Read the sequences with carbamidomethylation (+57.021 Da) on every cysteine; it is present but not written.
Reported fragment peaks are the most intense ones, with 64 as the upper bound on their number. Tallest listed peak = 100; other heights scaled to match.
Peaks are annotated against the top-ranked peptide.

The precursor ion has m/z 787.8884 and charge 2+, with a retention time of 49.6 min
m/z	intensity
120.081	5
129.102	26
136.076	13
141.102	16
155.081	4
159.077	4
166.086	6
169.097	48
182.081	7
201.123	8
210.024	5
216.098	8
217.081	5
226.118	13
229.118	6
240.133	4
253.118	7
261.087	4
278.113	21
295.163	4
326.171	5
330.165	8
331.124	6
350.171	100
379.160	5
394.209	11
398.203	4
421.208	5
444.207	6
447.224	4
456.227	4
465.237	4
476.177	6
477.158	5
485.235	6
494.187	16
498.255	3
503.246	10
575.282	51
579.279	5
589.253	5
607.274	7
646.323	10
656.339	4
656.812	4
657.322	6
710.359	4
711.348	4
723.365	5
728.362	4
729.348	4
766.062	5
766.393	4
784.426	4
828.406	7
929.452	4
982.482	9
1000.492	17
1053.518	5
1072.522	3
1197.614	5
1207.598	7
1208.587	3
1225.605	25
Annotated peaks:
y1 +Y: 182.081
y2 +A: 253.118
y3 +P: 350.171
y4 +A: 421.208
y6 +PG: 575.282
y7 +A: 646.323
y11: 1072.522
b2 +SE: 217.081
b5 +KSA: 503.246
b7 +PE: 729.348
b8 +V: 828.406
b9 +T: 929.452
b9^2: 465.237
b10 +A: 1000.492
b13 +PGA: 1225.605
b5-18: 485.235
b9-18^2: 456.227
b10-18: 982.482
b13-18: 1207.598
b13-17: 1208.587
a13: 1197.614
int. AP-28: 141.102
int. PG: 155.081
int. SA: 159.077
int. AP: 169.097
int. VT: 201.123
int. APG: 226.118
int. EV: 229.118
int. APA: 240.133
int. PEV: 326.171
int. EVT: 330.165
int. PGAPA: 394.209
int. PEVTA: 498.255
Y immonium: 136.076
ID: SEKSAPEVTAPGAPAY
Estimated confidence: 0.99
Mods: none
Calculated monoisotopic mass: 1573.7624 Da
Intensity explained: 69%
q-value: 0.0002
Source protein: Unconventional myosin-Va (MYO5A, Q9Y4I1)
Protein positions: 1230-1245
Neutral mass: 1573.762 Da
Order not fixed by the main ion series: S1-E2, K3-A5, P6-E7, P11-G12

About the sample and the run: The sample was prepared from Homo sapiens. Protein cleavage by chymotrypsin. Acquired on Q Exactive Plus with HCD.